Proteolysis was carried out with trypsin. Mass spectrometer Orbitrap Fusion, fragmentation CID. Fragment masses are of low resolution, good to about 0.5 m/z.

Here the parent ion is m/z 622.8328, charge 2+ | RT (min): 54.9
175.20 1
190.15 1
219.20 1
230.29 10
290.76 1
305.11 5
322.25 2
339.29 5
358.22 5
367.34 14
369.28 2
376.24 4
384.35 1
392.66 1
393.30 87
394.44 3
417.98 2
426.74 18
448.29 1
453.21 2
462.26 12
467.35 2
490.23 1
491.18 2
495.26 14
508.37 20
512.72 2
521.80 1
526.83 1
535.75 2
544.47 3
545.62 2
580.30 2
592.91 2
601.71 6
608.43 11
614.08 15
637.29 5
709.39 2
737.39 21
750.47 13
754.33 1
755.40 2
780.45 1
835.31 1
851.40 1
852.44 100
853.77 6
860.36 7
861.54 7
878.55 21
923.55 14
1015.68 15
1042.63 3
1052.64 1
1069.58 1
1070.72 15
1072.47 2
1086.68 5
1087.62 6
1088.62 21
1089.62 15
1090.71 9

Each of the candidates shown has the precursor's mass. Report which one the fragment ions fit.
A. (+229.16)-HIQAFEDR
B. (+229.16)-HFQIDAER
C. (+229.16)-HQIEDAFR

C fits best. Looking at matched b and y ions, we get 7 for A, 7 for B and 18 for C.

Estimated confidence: almost certain
Fragment annotation:
| m/z | ion |
|---|---|
| 175.20 | y1 |
| 322.25 | y2 |
| 339.29 | a1 |
| 367.34 | b1 |
| 376.24 | y3-NH3 |
| 393.30 | y3 |
| 394.44 | y3 isotope |
| 426.74 | b5^2 |
| 462.26 | b6^2 |
| 495.26 | b2 |
| 508.37 | y4 |
| 608.43 | b3 |
| 614.08 | precursor-H2O^2 |
| 637.29 | y5 |
| 737.39 | b4 |
| 750.47 | y6 |
| 852.44 | b5 |
| 860.36 | y7-H2O |
| 878.55 | y7 |
| 923.55 | b6 |
| 1042.63 | a7 |
| 1070.72 | b7 |